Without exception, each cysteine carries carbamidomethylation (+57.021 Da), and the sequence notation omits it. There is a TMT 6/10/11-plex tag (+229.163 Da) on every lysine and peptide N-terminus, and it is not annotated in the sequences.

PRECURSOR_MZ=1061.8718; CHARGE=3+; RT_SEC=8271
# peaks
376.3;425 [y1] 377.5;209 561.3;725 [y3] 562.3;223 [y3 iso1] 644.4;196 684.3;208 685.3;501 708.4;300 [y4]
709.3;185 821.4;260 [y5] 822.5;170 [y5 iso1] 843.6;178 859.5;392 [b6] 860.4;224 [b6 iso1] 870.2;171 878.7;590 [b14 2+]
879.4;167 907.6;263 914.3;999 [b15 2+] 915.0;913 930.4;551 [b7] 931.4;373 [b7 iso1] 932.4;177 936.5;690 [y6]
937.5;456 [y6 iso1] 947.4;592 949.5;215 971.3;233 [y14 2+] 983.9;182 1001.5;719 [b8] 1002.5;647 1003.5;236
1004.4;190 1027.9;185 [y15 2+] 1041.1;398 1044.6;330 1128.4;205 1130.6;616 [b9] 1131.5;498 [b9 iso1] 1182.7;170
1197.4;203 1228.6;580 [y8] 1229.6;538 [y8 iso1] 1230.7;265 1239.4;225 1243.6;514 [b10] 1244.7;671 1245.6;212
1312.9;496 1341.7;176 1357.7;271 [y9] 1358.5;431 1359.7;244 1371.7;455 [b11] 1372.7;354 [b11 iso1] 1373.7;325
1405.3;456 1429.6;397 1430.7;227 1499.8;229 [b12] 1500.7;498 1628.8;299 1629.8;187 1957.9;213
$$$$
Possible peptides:
  EQTTGLAAELQQQQAEYEDLM[Oxidation]GQK (confidence 0.99)
Mods: oxidation on M21
Intensity explained: 49%
Protein match: GRIP1-associated protein 1 (GRIPAP1, Q4V328)
Organism: Homo sapiens
Measured neutral mass: 3182.594 Da
Order taken from the database: E1-L6, Y17-E18, G22-Q23

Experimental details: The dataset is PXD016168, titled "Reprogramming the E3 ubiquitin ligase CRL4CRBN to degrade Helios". Sample source (organism): Homo sapiens. Sample conditions: run type: fraction series; strain: Jurkat; material: cells; health: T-cell acute lymphoblastic leukemia cell line; time: 4 hours; tmt channels: vehicle (DMSO) x3, ALV1 1 µM, ALV2 1 µM; fraction: 3. Protease used: trypsin. Mass spectrometer: Orbitrap Fusion Lumos. Fragmentation method: CID. Fragment m/z values are accurate only to about 0.5.